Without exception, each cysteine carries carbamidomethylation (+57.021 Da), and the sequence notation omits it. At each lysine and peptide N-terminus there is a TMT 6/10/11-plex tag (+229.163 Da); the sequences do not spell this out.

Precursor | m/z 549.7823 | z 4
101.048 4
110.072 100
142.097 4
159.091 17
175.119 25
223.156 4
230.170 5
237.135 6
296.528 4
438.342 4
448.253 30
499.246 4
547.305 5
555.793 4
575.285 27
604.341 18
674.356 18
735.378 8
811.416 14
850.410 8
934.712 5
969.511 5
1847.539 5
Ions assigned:
110.072,H immonium
448.253,y4
575.285,b3
175.119,y1
604.341,y6
674.356,b4
159.091,W immonium
811.416,b5
735.378,y7
850.410,y8
237.135,int VH
230.170,cleaved tag
555.793,b7 2+
499.246,b6 2+
Sequences that fit: {"SEEVHWLHVDMGVSSVR": "high, 99%"}
Mods: only the fixed ones
Elemental formula: C93[13C]4H151N26[15N]O29S
Calculated monoisotopic mass: 2195.0996 Da
Explained intensity: 88%
Source protein: Focal adhesion kinase 1 (PTK2, Q05397)
Organism: Homo sapiens

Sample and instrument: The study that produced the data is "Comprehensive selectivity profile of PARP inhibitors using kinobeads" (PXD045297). Origin (species): Homo sapiens. Conditions of this sample: material: lysate mix of HEK293, K-562, HepG2 cells and placenta; method: kinobeads pull-down, TMT labelled. The protein sample was treated with trypsin for digestion.